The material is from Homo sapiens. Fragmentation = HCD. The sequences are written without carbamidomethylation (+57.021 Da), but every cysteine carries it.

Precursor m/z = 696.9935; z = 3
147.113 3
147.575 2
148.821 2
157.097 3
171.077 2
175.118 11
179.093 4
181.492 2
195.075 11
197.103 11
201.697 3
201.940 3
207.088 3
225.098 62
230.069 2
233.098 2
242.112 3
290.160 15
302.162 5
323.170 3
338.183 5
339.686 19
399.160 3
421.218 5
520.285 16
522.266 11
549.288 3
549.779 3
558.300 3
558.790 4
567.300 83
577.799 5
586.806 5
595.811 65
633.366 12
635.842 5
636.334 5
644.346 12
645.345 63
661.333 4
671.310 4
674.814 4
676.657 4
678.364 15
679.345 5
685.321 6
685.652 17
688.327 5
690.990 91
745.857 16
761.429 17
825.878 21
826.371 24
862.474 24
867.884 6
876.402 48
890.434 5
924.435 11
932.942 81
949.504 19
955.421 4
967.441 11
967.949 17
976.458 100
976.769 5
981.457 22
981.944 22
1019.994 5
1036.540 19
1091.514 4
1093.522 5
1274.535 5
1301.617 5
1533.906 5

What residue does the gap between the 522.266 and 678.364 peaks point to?
The spacing of 156.098 matches arginine (R), whose residue mass is 156.101.

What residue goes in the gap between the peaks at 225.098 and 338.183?
Delta = 113.085; match: leucine or isoleucine (L/I) (residue mass 113.084).

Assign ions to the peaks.
* 175.118 = y(1)
* 522.266 = y(4)
* 678.364 = y(5)
* 339.686 = y(5)^2+
* 745.857 = y(12)^2+
* 825.878 = y(13)^2+
* 876.402 = y(14)^2+
* 932.942 = y(15)^2+
* 976.458 = y(16)^2+
* 225.098 = b(2)
* 338.183 = b(3)
* 661.333 = y(5)-17
* 867.884 = y(14)-17^2+
* 924.435 = y(15)-17^2+
* 967.441 = y(16)-18^2+
* 967.949 = y(16)-17^2+
* 207.088 = b(2)-18
* 421.218 = b(4)-18
* 955.421 = b(9)-18
* 197.103 = a(2)
* 690.990 = p-18^3+

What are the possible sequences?
HSLTCVTSSHWDRPYSR
Estimated probability: 99%

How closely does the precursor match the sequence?
m/z (calc) = 696.9938; error = -0.4 ppm.

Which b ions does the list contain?
b2 and b3.

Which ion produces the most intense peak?
Assignment for m/z 976.458: y(16)^2+, i.e. the last 16 residues (SLTCVTSSHWDRPYSR), charge 2+.

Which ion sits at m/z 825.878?
The signal at m/z 825.878 is annotated y(13)^2+: the last 13 residues (CVTSSHWDRPYSR), charge 2+.